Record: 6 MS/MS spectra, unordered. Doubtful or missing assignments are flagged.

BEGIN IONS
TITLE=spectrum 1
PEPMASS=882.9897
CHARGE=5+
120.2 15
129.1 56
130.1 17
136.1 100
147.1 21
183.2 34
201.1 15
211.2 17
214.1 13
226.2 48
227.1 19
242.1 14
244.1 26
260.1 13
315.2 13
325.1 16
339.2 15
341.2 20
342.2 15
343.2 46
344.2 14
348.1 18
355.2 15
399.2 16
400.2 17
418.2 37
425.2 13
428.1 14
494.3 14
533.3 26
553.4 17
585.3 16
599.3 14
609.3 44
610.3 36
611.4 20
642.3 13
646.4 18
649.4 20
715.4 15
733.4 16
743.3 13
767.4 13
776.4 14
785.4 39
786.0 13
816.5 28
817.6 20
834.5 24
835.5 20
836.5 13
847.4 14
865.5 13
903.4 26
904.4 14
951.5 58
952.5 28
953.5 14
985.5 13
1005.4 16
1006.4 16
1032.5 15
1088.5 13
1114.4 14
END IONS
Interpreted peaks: nothing assigned
Best candidate: none found

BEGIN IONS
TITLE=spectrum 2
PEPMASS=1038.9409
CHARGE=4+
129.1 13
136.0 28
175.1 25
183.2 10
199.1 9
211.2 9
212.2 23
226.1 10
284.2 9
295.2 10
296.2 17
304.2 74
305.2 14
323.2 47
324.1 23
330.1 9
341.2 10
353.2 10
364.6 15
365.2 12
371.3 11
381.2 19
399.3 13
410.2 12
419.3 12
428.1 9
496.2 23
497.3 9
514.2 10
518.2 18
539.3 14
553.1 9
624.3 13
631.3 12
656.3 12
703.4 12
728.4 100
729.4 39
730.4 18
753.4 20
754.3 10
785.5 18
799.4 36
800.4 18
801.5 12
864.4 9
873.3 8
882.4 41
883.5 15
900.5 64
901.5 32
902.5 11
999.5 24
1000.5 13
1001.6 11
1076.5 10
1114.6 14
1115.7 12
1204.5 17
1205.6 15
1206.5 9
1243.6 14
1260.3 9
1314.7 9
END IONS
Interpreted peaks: nothing assigned
Best candidate: unassigned

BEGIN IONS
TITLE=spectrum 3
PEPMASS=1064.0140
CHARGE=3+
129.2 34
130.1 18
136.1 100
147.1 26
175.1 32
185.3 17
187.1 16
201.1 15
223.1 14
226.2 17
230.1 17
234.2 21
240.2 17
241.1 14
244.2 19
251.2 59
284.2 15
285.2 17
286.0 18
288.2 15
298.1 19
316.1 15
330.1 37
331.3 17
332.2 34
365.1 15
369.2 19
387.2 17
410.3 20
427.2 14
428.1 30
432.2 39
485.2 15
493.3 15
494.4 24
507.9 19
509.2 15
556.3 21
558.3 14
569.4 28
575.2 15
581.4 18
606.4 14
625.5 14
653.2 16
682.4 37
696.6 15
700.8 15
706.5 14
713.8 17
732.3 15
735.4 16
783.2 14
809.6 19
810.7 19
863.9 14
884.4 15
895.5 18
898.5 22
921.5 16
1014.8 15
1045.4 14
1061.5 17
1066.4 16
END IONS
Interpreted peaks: nothing assigned
Best candidate: not identified

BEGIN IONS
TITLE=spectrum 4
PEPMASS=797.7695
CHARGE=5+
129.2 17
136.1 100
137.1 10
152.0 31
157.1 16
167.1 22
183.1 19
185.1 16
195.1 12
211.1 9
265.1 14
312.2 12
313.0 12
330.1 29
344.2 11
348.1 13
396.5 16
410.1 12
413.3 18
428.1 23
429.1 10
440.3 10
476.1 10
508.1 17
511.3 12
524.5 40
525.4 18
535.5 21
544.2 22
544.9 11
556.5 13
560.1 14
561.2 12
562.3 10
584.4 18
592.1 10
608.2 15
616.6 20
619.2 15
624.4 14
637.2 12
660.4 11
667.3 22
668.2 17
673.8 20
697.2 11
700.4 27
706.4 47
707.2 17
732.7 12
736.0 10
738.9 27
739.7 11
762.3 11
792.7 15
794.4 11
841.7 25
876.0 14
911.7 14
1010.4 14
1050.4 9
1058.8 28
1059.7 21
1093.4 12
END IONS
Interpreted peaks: 706.4 -> y20+++; 524.5 -> y10++; 167.1 -> b2-H2O; 616.6 -> y12++; 185.1 -> b2; 792.7 -> y15++ or y7; 1010.4 -> y19++ or y20-H3PO4++; 624.4 -> y5
Best candidate: IAKT[Phospho]PS[Phospho]PPEEPSPLPS[Phospho]PTAS[Phospho]PNHTLAPASPAPVRPR
Match probability: 30%
Competing matches: IAKTPS[Phospho]PPEEPS[Phospho]PLPS[Phospho]PTAS[Phospho]PNHTLAPASPAPVRPR [20%]; IAKT[Phospho]PSPPEEPS[Phospho]PLPS[Phospho]PTAS[Phospho]PNHTLAPASPAPVRPR [10%]; IAKT[Phospho]PS[Phospho]PPEEPS[Phospho]PLPSPTAS[Phospho]PNHTLAPASPAPVRPR [5%]; something unlisted [35%]
The peaks do not settle the modification site.

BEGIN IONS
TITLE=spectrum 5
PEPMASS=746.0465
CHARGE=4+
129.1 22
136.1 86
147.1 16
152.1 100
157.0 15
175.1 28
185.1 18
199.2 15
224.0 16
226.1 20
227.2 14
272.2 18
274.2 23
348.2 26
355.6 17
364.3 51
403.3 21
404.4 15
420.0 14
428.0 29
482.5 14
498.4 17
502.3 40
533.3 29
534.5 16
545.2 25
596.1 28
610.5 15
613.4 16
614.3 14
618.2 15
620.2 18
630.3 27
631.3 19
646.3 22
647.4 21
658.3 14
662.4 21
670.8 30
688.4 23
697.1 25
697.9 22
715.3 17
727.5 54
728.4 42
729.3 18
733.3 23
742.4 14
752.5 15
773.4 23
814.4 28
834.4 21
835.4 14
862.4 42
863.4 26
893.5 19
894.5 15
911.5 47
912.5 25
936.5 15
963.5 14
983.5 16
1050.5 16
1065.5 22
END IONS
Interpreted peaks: 727.5 -> y6; 364.3 -> y6++; 911.5 -> y8; 862.4 -> b8; 502.3 -> y4; 814.4 -> y7; 175.1 -> y1; 630.3 -> y5; 863.4 -> b8 isotope; 912.5 -> y8 isotope; 274.2 -> y2; 733.3 -> b7; 646.3 -> b6; 403.3 -> y3; 226.1 -> b2-H2O; 893.5 -> y8-H2O; 715.3 -> b7-H2O; 613.4 -> y5-NH3; 1050.5 -> b10; 482.5 -> b9++; 963.5 -> b9
Best candidate: SRDESASETST[Phospho]PS[Phospho]EHS[Phospho]AAPSPQVEVR
Match probability: 45%
Competing matches: SRDESASETS[Phospho]T[Phospho]PSEHS[Phospho]AAPSPQVEVR [15%]; SRDESASETS[Phospho]T[Phospho]PS[Phospho]EHSAAPSPQVEVR [10%]; SRDESASETS[Phospho]TPS[Phospho]EHS[Phospho]AAPSPQVEVR [5%]; something unlisted [25%]
The peaks do not settle the modification site.

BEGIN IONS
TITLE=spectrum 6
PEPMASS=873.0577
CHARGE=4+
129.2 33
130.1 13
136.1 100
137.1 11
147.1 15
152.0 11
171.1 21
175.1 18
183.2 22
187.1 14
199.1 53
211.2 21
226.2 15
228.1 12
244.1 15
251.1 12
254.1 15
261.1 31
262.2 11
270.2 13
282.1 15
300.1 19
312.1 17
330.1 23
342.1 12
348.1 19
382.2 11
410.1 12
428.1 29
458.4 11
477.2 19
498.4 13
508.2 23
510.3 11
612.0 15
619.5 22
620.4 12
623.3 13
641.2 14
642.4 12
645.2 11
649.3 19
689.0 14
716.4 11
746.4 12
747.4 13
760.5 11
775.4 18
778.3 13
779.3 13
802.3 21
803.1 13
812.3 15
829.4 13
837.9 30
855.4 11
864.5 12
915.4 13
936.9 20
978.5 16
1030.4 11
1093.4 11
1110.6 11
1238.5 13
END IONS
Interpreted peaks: 199.1 -> b2; 129.2 -> y1-H2O; 261.1 -> y2; 837.9 -> y15++; 802.3 -> y14++; 171.1 -> a2; 936.9 -> y17-H3PO4++; 477.2 -> y4; 300.1 -> b3; 649.3 -> y6; 147.1 -> y1; 282.1 -> b3-H2O; 244.1 -> y2-NH3; 915.4 -> y8; 778.3 -> y7; 623.3 -> b6-H2O; 510.3 -> b5; 1030.4 -> y9; 458.4 -> y8++
Best candidate: TPTPLMANDS[Phospho]T[Phospho]ETS[Phospho]EAGEEEEDHEGDSENK
Match probability: 35%
Competing matches: TPTPLMANDS[Phospho]TET[Phospho]S[Phospho]EAGEEEEDHEGDSENK [20%]; TPTPLMANDS[Phospho]T[Phospho]ET[Phospho]SEAGEEEEDHEGDSENK [15%]; TPTPLMANDST[Phospho]ET[Phospho]S[Phospho]EAGEEEEDHEGDSENK [15%]; something unlisted [15%]
The peaks do not settle the modification site.

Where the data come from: Organism(s): Mus musculus. Run on Orbitrap Fusion Lumos. Fragment m/z values are accurate only to about 0.5.